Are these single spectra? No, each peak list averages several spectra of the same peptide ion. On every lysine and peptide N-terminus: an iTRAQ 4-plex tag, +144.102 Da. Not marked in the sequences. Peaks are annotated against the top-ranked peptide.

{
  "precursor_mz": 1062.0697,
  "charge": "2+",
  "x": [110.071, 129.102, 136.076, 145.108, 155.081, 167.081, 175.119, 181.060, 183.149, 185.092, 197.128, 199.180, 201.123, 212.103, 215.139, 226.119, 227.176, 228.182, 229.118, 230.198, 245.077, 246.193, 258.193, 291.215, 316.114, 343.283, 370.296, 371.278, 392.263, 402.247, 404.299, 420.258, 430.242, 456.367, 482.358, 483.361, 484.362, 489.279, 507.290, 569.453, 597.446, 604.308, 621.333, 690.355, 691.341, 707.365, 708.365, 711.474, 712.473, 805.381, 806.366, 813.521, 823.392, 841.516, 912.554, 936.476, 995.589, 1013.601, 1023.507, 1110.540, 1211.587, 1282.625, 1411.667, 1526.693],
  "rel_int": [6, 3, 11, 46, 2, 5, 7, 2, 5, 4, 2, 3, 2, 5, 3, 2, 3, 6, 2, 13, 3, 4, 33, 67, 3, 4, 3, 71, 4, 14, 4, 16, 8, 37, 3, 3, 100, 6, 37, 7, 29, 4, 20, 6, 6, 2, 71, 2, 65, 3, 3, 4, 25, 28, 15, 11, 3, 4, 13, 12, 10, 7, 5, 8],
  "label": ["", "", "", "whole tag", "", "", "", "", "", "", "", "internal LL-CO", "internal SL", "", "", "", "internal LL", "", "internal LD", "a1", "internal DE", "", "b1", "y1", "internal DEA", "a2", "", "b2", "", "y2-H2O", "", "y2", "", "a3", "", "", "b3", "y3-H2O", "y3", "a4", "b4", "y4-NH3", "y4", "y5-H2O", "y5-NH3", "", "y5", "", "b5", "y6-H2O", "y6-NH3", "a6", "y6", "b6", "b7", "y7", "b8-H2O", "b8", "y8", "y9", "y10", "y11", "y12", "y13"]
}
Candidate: ILLLDEATSSLDSNSEK
Assignment confidence: firm, 99%
Close rivals: none close
Monoisotopic mass: 2122.1249 Da
Matched intensity: 89%
Cleavages seen: 16 of 16
Order taken from the database: none

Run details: Taxonomy: Plasmodium falciparum. For these spectra the fragmentation method was HCD.